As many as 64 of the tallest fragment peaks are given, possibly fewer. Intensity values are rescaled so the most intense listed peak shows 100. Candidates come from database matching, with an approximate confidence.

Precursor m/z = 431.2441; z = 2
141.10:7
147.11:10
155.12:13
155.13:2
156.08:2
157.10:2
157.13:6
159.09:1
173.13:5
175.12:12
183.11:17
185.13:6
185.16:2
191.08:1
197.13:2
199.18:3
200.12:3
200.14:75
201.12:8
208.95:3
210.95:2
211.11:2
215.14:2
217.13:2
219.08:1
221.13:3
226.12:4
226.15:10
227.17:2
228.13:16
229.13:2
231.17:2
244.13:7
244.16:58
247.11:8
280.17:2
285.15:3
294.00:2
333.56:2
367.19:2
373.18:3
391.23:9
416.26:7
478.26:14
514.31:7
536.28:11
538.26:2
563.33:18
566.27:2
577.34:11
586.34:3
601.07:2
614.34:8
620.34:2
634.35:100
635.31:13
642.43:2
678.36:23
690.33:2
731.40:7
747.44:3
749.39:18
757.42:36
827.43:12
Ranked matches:
1) NLGVSFPK [very high, 99%]
Modifications: none | Formula: C40H64N10O11 | Calculated monoisotopic mass: 860.4756 Da | Share of listed intensity explained: 53% | Bonds covered: 7 of 7 | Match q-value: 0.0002 | Source protein: Outer kinetochore KNL1 complex subunit KNL1 (KNL1, Q8NG31) | Residues: 1222-1229 | Protein's organism: Homo sapiens | Measured neutral mass: 860.474 Da | Order not shown by the fragments: none
Annotation: 147.11 [y1], 244.16 [y2], 391.23 [y3], 478.26 [y4], 577.34 [y5], 634.35 [y6], 747.44 [y7], 228.13 [b2], 285.15 [b3], 226.15 [y2-H2O], 280.17 [y5-H2O(2+)], 211.11 [b2-NH3], 367.19 [b4-NH3], 200.14 [a2], 157.10 [int. GV], 226.12 [int. GVS-H2O], 244.13 [int. GVS], 229.13 [b2+i]

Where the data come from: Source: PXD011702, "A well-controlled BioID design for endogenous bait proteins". The biological material was derived from Homo sapiens. Recorded for this sample: strain: HCT116; material: cells; treatment: doxorubicin and biotin; dose: doxorubicin 1 µM; biotin 50 µM; time: 24 h; medium: McCoy's 5A with dialyzed FBS; extract: streptavidin enrichment of biotinylated proteins. The enzyme used for digestion was trypsin. Instrument | Q Exactive. Fragments with a clear isotope pattern were recalculated as singly charged ions.